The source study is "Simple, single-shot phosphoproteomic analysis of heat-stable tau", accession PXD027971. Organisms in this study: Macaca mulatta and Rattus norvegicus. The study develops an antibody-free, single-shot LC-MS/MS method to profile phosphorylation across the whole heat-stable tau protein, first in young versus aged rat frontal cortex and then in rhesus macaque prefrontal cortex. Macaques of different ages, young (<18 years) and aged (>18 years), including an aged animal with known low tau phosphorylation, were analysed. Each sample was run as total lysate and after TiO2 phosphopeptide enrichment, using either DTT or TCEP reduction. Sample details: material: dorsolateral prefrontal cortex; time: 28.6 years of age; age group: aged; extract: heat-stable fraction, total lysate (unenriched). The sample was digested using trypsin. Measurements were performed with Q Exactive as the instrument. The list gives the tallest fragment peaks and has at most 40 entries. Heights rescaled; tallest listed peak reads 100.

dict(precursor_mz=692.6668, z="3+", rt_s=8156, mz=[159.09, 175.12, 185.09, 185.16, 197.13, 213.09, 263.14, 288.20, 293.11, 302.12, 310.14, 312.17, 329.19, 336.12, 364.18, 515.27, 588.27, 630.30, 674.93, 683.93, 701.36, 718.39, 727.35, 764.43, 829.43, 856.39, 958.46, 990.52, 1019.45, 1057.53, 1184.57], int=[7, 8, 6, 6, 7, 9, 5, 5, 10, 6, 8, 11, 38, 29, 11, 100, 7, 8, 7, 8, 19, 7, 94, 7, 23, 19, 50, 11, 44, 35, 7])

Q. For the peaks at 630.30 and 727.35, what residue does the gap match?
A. The distance between the peaks is 97.05, which fits the residue mass of proline (P), 97.05.

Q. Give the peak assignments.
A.
515.27	y4
727.35	y6
958.46	b8
1019.45	y8
329.19	y3
1057.53	b9
829.43	b7
856.39	y7
701.36	b6
312.17	y3-NH3
364.18	y6^2+
293.11	YE internal
213.09	PD internal
175.12	y1
630.30	y5
159.09	imm W
588.27	b5
185.09	PD-CO internal
263.14	VY internal

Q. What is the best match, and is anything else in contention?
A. KLNECLQEVYEPDWPGR
Reliability: high, 99%

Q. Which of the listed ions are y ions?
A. y1, y3, y4, y5, y6, y7 and y8.

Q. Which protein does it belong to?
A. Bridging integrator 1 (BIN1, A0A1D5R011, Macaca mulatta), residues 54 to 70 (not unique: other genes encoding it, 1).

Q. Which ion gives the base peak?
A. m/z 515.27 corresponds to y4, i.e. the last 4 residues (WPGR), charge 1+.